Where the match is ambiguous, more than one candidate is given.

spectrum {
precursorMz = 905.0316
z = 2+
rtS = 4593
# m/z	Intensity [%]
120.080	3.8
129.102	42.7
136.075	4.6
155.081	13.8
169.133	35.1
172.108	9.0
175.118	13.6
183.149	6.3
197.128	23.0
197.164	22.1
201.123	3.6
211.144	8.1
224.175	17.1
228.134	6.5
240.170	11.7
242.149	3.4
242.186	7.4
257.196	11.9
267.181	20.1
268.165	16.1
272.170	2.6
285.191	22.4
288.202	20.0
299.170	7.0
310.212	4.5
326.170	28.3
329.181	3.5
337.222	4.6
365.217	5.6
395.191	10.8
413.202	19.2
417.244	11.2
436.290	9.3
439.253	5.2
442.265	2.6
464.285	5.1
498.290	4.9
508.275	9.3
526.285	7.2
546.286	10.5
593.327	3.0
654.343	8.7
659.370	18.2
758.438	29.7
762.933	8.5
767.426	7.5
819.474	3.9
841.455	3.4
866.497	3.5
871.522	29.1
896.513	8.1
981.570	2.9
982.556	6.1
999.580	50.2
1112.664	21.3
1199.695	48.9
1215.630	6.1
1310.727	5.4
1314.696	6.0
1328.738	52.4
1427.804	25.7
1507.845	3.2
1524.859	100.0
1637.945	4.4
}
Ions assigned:
175.118 → y1 +R
288.202 → y2 +L
417.244 → y3 +E
546.286 → y4 +E
659.370 → y5 +L
758.438 → y6 +V
871.522 → y7 +I
999.580 → y8 +Q
1112.664 → y9 +I
1199.695 → y10 +S
1328.738 → y11 +E
1427.804 → y12 +V
1524.859 → y13 +P
762.933 → y13 2+
1637.945 → y14 +L
819.474 → y14 2+
172.108 → b1 +(carb)-K
285.191 → b2 +L
981.570 → y8-H2O
982.556 → y8-NH3
1310.727 → y11-H2O
1507.845 → y13-NH3
267.181 → b2-H2O
268.165 → b2-NH3
365.217 → b3-NH3
464.285 → b4-NH3
593.327 → b5-NH3
257.196 → a2
896.513 → prec-NH3 2+
169.133 → internal PV-CO
183.149 → internal LP-CO
197.128 → internal PV
201.123 → internal SI
211.144 → internal LP
242.149 → internal IQ
310.212 → internal LPV
326.170 → internal PVE
329.181 → internal SIQ
413.202 → internal PVES
439.253 → internal LPVE
442.265 → internal SIQI
526.285 → internal PVESI
654.343 → internal PVESIQ
Peptide call: (carb)-KLPVESIQIVLEELR, 99%
Modified residues: carbamylation on the N-terminus
Precursor mass error: +4.4 ppm
Intensity explained: 78%
Bonds covered: 14 of 14
Protein match: Vacuolar protein-sorting-associated protein 25 (VPS25, Q9BRG1)
Location: 68-82
Neutral mass: 1808.049 Da
Stretches of unproven order: none

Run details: The analysed material came from Homo sapiens. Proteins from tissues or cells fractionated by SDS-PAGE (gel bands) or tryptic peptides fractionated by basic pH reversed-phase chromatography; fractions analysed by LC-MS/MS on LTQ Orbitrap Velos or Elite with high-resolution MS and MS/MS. Experimental condition: clinical group: histologically normal; time: fetal; material: testis; extract: basic reversed-phase peptide fractionation; method: basic reversed-phase fractionation, LTQ Orbitrap Elite; fraction: 17. Proteins were subjected to digestion with trypsin. The fragments were produced by HCD.